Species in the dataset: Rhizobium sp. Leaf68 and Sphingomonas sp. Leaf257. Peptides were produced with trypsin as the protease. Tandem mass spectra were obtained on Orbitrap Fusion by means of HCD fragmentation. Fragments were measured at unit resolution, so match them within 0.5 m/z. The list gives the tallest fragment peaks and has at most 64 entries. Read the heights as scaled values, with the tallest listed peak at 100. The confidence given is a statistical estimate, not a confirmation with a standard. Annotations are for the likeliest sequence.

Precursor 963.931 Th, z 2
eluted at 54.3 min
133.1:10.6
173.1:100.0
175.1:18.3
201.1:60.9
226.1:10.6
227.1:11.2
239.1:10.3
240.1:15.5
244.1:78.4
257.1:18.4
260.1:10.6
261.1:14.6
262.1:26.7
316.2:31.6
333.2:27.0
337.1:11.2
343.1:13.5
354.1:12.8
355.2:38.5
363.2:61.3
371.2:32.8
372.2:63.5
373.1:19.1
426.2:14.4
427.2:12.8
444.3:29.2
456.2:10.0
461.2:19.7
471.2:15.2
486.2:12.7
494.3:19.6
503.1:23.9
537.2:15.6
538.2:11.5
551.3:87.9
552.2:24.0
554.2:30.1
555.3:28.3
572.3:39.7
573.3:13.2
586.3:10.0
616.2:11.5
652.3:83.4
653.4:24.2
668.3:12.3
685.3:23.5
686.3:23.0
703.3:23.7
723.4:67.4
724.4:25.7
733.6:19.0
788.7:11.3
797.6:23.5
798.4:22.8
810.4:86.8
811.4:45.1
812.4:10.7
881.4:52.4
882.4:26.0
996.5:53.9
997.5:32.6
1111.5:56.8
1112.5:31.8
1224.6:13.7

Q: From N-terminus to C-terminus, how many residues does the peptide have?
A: Its length is 18 residues.

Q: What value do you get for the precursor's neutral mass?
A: A neutral mass of 1925.847 Da follows from (m/z − 1.00728) × 2.

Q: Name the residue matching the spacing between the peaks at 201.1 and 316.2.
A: Between the peaks lies a gap of 115.1, matching aspartate (D), for which the residue mass is 115.0.

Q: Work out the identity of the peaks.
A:
m/z 175.1: y1 +R
m/z 262.1: y2 +S
m/z 363.2: y3 +T
m/z 494.3: y4 +M
m/z 551.3: y5 +G
m/z 652.3: y6 +T
m/z 723.4: y7 +A
m/z 810.4: y8 +S
m/z 881.4: y9 +A
m/z 996.5: y10 +D
m/z 1111.5: y11 +D
m/z 1224.6: y12 +L
m/z 201.1: b2 +TV
m/z 316.2: b3 +D
m/z 444.3: b4 +Q
m/z 572.3: b5 +Q
m/z 703.3: b6 +M
m/z 426.2: b4-18
m/z 554.2: b5-18
m/z 685.3: b6-18
m/z 173.1: a2
m/z 552.2: y5 iso1
m/z 573.3: b5 iso1
m/z 653.4: y6 iso1
m/z 724.4: y7 iso1
m/z 811.4: y8 iso1
m/z 882.4: y9 iso1
m/z 997.5: y10 iso1
m/z 1112.5: y11 iso1

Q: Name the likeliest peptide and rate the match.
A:
- TVDQQMLDDASATGMTSR (prob. 0.99)

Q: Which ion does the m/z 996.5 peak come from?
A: For m/z 996.5, the assignment is y10: the last 10 residues (DASATGMTSR), charge 1+.

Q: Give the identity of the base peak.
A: The ion observed at m/z 173.1 is a2. It represents the first 2 residues (TV), charge 1+, minus CO.

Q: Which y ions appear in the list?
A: y1, y2, y3, y4, y5, y6, y7, y8, y9, y10, y11 and y12.